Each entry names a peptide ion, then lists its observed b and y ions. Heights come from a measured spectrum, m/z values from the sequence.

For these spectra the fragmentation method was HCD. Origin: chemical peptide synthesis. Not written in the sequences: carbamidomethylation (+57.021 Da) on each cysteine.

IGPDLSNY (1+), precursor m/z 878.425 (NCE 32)
765.3414   20 y7
708.3199   52 y6
697.3515   6 b7
583.3086   9 b6
496.2766   26 b5
383.1925   100 b4
296.1241   14 y2
268.1656   5 b3
171.1128   5 b2

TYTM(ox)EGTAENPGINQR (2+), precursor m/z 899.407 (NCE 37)
1533.6962   1 y14
1432.6486   1 y13
1285.6132   27 y12
1156.5706   47 y11
1099.5491   16 y10
998.5014   33 y9
927.4643   27 y8
798.4217   43 y7
684.3787   100 y6
587.3260   9 y5
530.3045   6 y4
513.2014   2 b4
417.2205   24 y3
366.1660   8 b3
303.1775   7 y2
265.1183   19 b2
175.1190   13 y1

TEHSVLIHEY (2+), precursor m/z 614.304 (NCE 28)
1046.5265   4 b9
997.5101   18 y8
917.4839   13 b8
860.4512   44 y7
780.4250   35 b7
773.4192   14 y6
674.3508   16 y5
667.3409   29 b6
563.7800   7 y9(2+)
561.2667   8 y4
554.2569   9 b5
523.7669   52 b9(2+)
499.2587   100 y8(2+)
459.2456   52 b8(2+)
455.1885   11 b4
448.1827   46 y3
368.1565   30 b3
311.1237   6 y2
231.0975   10 b2
182.0812   15 y1

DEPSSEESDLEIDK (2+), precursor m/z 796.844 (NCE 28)
1348.6115   7 y12
1251.5587   8 y11
1164.5266   10 y10
1077.4946   5 y9
948.4520   7 y8
819.4094   6 y7
674.8094   100 y12(2+)
617.3505   3 y5
504.2664   3 y4
375.2238   4 y3
262.1397   6 y2
245.0768   7 b2
147.1128   2 y1

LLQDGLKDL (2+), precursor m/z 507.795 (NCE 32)
901.4989   48 y8
788.4149   75 y7
660.3563   81 y6
545.3293   56 y5
488.3079   10 y4
470.2609   4 b4
451.2531   8 y8(2+)
442.2478   3 b8(2+)
394.7111   10 y7(2+)
375.2238   100 y3
355.2340   10 b3
247.1288   18 y2
227.1754   66 b2
132.1019   61 y1

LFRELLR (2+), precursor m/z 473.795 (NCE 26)
772.4716   67 b6
686.4308   2 y5
659.3875   22 b5
546.3035   16 b4
530.3297   22 y4
417.2609   22 b3
401.2871   20 y3
386.7394   2 b6(2+)
343.7190   9 y5(2+)
330.1974   3 b5(2+)
288.2030   5 y2
261.1598   11 b2
175.1190   100 y1

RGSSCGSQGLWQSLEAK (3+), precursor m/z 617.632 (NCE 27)
1176.5215   6 b11
1159.6106   2 y10
1031.5520   36 y9
990.4421   50 b10
974.5306   10 y8
877.3581   67 b9
861.4465   100 y7
820.3366   17 b8
696.3097   4 b13(2+)
692.2781   20 b7
675.3672   45 y6
652.7936   6 b12(2+)
605.2460   23 b6
588.7643   17 b11(2+)
580.3090   2 y10(2+)
548.2245   10 b5
547.3086   39 y5
495.7247   4 b10(2+)
487.7689   2 y8(2+)
460.2766   8 y4
439.1827   51 b9(2+)
431.2269   18 y7(2+)
410.6720   6 b8(2+)
388.1939   4 b4
347.1925   12 y3
346.6427   7 b7(2+)
338.1872   1 y6(2+)
303.1266   3 b6(2+)
301.1619   2 b3
218.1499   15 y2
147.1128   10 y1

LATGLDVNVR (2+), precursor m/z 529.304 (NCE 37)
944.5160   25 y9
873.4789   79 y8
772.4312   76 y7
715.4097   31 y6
602.3256   100 y5
487.2987   82 y4
388.2303   21 y3
358.2085   3 y6(2+)
343.1976   3 b4
286.1761   5 b3
274.1874   7 y2
185.1284   48 b2
175.1190   22 y1

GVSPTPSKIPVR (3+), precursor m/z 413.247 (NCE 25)
897.5516   3 y8
796.5040   17 y7
699.4512   2 y6
612.4191   1 y5
541.3218   100 y10(2+)
532.3110   8 b11(2+)
497.8058   13 y9(2+)
484.3242   4 y4
449.2794   11 y8(2+)
398.7556   26 y7(2+)
371.2401   19 y3
244.1292   4 b3
242.6657   1 y4(2+)
186.1237   3 y3(2+)
175.1190   3 y1
157.0972   21 b2